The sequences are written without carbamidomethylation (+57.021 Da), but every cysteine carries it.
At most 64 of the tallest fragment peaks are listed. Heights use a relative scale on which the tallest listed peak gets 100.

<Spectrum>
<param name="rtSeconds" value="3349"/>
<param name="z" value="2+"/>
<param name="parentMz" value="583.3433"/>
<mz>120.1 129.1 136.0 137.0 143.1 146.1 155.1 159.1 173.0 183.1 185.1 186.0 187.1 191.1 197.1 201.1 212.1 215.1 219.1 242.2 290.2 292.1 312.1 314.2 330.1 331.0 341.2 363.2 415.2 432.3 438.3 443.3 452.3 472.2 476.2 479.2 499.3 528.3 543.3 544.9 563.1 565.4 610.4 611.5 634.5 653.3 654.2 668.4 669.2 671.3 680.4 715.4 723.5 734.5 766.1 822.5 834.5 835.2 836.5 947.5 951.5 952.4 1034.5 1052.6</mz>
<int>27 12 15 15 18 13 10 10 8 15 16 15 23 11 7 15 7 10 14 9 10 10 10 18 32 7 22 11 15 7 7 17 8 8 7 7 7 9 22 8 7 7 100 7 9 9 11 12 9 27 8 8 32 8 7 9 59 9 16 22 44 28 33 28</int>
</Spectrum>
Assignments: y1 +R[+10.0083] (185.1), y5 (610.4), y6 +L (723.5), y7 +L (836.5), y8 +D (951.5), y8^2 (476.2), y9 +T (1052.6), b2 +IT (215.1), b3 +D (330.1), b4 +L (443.3), b6 +LP (653.3), b2-H2O (197.1), b3-H2O (312.1), a2 (187.1), a4 (415.2), a5 (528.3), y5 13C (611.5), y8 13C (952.4)
Putative peptide: ITDLLPNITR[+10.0083]
ID confidence: firm
Alternatives: none in contention
Modified residues: a heavy SILAC label on R10 | Theoretical neutral mass: 1164.6742 Da | Species: Homo sapiens | Measured neutral mass: 1164.672 Da

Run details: Sample species: Homo sapiens. Recorded for this sample: strain: HEK293 Flp-In T-REx; material: whole cell lysate; medium: SILAC DMEM high glucose with 10% dialyzed FBS; time: 72 h after siRNA transfection; silac mix: TRABD siRNA versus non-targeting siRNA. Cleaved with trypsin. For these measurements the instrument was Orbitrap Ascend and fragmentation was done by HCD. Low-resolution MS/MS; allow 0.5 m/z on fragment masses.